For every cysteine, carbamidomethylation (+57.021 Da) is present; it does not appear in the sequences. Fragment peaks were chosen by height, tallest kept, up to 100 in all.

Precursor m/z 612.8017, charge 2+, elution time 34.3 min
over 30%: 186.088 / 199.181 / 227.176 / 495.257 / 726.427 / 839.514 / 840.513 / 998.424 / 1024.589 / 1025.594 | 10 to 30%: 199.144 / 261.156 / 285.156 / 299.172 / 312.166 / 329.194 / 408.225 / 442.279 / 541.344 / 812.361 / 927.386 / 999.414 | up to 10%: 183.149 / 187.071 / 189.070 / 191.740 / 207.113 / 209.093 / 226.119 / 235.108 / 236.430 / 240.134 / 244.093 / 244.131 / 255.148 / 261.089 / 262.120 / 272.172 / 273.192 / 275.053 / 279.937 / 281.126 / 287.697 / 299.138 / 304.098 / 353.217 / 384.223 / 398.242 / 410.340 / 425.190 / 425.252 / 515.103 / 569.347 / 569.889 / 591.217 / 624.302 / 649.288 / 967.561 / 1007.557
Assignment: LLADGMESFNK
Certainty: 99%
Alternative assignments: none in contention
PTMs: none
Molecular formula: C53H85N13O18S
Matched intensity: 33%
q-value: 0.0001
Peaks accounted for:
m/z 199.181: a2
m/z 998.424: y9
m/z 495.257: y4
m/z 227.176: b2
m/z 812.361: y7
m/z 261.156: y2
m/z 927.386: y8
m/z 408.225: y3
m/z 624.302: y5
m/z 244.131: y2-NH3
m/z 304.098: internal DGM
m/z 244.093: internal ADG
Apparently also in the isolation window: VVGQLGQVLGPR (2+, m/z 611.87): b2 199.144, y2 272.172, y3 329.194, b4 384.223, y4 442.279, y5 541.344, y7 726.427, y8 839.514, y10 1024.589

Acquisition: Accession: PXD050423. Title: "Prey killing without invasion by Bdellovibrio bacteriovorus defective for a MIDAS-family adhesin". Recorded for this sample: organism: Escherichia coli prey with Bdellovibrio bacteriovorus predator; strain: B. bacteriovorus HD100 Δbd0875 on E. coli S17-1; material: empty bdelloplasts enriched by Percoll gradient; genotype: predator deletion of bd0875 (MIDAS adhesin). Enzymatic digestion was performed using trypsin. How were the spectra acquired? On Q Exactive, using HCD.